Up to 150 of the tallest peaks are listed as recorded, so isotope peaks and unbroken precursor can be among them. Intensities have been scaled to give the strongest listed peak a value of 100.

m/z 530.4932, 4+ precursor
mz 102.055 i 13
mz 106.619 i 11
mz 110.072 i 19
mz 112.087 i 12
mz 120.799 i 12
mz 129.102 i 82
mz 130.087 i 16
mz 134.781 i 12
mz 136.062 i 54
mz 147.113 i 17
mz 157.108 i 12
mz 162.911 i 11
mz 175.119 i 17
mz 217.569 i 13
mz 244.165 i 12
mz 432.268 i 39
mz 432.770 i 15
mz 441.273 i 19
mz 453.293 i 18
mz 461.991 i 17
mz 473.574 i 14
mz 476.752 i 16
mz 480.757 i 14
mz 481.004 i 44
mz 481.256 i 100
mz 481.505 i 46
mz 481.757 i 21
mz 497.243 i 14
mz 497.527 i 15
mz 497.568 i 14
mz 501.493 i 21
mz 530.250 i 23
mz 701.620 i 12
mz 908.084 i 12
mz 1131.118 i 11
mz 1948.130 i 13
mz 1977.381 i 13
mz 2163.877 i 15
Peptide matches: no peptide assigned
Measured neutral mass: 2117.944 Da

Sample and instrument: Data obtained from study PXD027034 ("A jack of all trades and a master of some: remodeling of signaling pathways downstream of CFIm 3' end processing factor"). The sample originates from Homo sapiens. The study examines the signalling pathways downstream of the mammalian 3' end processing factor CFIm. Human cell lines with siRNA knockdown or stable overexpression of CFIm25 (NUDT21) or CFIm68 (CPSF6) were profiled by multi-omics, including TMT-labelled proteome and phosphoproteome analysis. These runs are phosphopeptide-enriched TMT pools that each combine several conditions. Recorded for this sample: material: cultured cells (cell line). Acquired on Q Exactive HF.